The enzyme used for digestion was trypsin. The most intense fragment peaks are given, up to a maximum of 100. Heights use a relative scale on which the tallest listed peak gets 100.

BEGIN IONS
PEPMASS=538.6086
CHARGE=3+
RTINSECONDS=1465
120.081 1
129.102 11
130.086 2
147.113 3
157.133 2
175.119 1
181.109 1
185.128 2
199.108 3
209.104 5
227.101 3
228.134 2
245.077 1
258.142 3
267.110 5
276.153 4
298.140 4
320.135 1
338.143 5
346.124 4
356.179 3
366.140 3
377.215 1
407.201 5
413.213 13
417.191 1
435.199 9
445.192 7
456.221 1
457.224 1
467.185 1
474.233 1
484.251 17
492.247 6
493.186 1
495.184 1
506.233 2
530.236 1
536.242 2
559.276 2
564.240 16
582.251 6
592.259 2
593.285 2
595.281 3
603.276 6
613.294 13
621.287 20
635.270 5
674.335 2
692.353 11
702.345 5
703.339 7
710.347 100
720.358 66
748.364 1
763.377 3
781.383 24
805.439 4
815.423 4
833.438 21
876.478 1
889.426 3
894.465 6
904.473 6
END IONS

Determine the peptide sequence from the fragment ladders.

Charge 3+ and m/z 538.6086 put the neutral mass of the precursor at 1612.804 Da.

y series, read from the C-terminus, beginning at water plus a proton (19.018):
y1 147.113: +128.095 = K
y2 276.153: +129.040 = E
y3 413.213: +137.060 = H
y4 484.251: +71.038 = A
y5 613.294: +129.043 = E
y6 710.347: +97.053 = P
y7 781.383: +71.036 = A
y8 894.465: +113.082 = L/I
From the end of the y ladder to the whole peptide (MH+): 719.35 = a stretch that the mass alone does not identify

b series, N-terminal end first, starting from the mass of a proton (1.007):
b(n) 377.215: +376.208 = a stretch that the mass alone does not identify
b(n) 492.247: +115.032 = D
b(n) 621.287: +129.040 = E
b(n) 720.358: +99.071 = V
b(n) 833.438: +113.080 = L/I
b(n) 904.473: +71.035 = A

So far the sequence reads [376.208]DEVLAPEAHEK, with masses in place of the unread parts. Each L may be isoleucine.

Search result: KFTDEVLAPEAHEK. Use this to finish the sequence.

- KFT: calculated 376.211, observed 376.208
Peptide mass: 1612.810 Da (calculated).

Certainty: 99%
Peak labels: 120.081 [immonium F] | 129.102 [y1-18] | 130.086 [y1-17] | 147.113 [y1] | 157.133 [internal LA-28] | 181.109 [internal AH-28] | 185.128 [internal LA] | 199.108 [internal PE-28] | 209.104 [internal AH] | 227.101 [internal PE] | 245.077 [internal DE] | 258.142 [y2-18] | 267.110 [internal HE] | 276.153 [y2] | 298.140 [internal APE] | 320.135 [internal EAH-18] | 338.143 [internal EAH] | 346.124 [internal TDE] | 377.215 [b3] | 413.213 [y3] | 435.199 [internal PEAH] | 445.192 [internal TDEV] | 467.185 [internal EAHE] | 474.233 [b4-18] | 484.251 [y4] | 492.247 [b4] | 564.240 [internal PEAHE] | 595.281 [y5-18] | 603.276 [b5-18] | 613.294 [y5] | 621.287 [b5] | 702.345 [b6-18] | 710.347 [y6] | 720.358 [b6] | 763.377 [y7-18] | 781.383 [y7] | 805.439 [a7] | 815.423 [b7-18] | 833.438 [b7] | 876.478 [a8] | 894.465 [y8] | 904.473 [b8]